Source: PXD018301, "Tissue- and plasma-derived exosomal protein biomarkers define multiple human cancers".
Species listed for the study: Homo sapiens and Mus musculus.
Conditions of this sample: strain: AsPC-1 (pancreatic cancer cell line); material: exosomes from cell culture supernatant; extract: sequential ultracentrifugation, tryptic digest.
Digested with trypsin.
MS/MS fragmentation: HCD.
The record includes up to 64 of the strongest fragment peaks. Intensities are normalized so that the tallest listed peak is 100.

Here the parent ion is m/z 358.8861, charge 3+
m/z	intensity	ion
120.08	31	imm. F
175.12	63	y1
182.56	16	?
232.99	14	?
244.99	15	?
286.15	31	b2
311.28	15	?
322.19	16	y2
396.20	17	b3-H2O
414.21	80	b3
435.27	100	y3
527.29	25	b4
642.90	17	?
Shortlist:
* ERQILIFR (confidence 0.99)
Mods: none
Molecular formula: C49H83N15O12
Calculated mass: 1073.6346 Da
Precursor mass error: +1.8 ppm
Explained intensity: 82%
Cleavages seen: 6 of 7
From protein: Cell surface glycoprotein MUC18 (Mcam, Q8R2Y2)
Protein positions: 70-77
Precursor neutral mass: 1073.636 Da
Order taken from the database: E1-R2